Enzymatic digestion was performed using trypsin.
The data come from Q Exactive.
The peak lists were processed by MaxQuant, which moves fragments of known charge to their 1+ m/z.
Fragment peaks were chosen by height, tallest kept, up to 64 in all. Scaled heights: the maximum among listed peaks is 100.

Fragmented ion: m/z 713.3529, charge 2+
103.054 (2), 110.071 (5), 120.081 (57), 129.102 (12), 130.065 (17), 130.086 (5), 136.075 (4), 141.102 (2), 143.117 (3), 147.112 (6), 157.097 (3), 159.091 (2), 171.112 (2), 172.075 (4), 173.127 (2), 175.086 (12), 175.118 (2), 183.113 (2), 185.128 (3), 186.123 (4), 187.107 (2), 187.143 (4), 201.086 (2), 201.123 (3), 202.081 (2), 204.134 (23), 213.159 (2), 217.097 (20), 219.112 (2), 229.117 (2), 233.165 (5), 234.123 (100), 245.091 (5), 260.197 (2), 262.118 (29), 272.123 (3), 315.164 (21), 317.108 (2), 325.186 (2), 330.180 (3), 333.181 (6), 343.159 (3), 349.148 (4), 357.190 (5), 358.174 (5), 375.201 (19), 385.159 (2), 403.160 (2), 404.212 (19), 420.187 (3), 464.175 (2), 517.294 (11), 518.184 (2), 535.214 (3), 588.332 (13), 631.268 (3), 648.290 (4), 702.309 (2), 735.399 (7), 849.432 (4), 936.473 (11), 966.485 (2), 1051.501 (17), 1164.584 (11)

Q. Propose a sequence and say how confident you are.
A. {"NFLDSNFALAEGK": "very strong, 99%"}

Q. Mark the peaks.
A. 147.112 y1, 204.134 y2, 404.212 y4, 517.294 y5, 588.332 y6, 735.399 y7, 936.473 y9, 1051.501 y10, 1164.584 y11, 262.118 b2, 375.201 b3, 129.102 y1-H2O, 130.086 y1-NH3, 186.123 y2-H2O, 187.107 y2-NH3, 315.164 y3-H2O, 245.091 b2-NH3, 357.190 b3-H2O, 358.174 b3-NH3, 234.123 a2, 185.128 int. AL, 201.086 int. AE, 201.123 int. LD-CO, 202.081 int. SN, 219.112 int. FA, 229.117 int. LD, 317.108 int. DSN, 349.148 int. SNF, 420.187 int. SNFA, 464.175 int. DSNF, 120.081 imm(F)

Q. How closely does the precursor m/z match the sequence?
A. We calculate m/z 713.3541, so the error is -1.6 ppm.

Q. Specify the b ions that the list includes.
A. b2 and b3.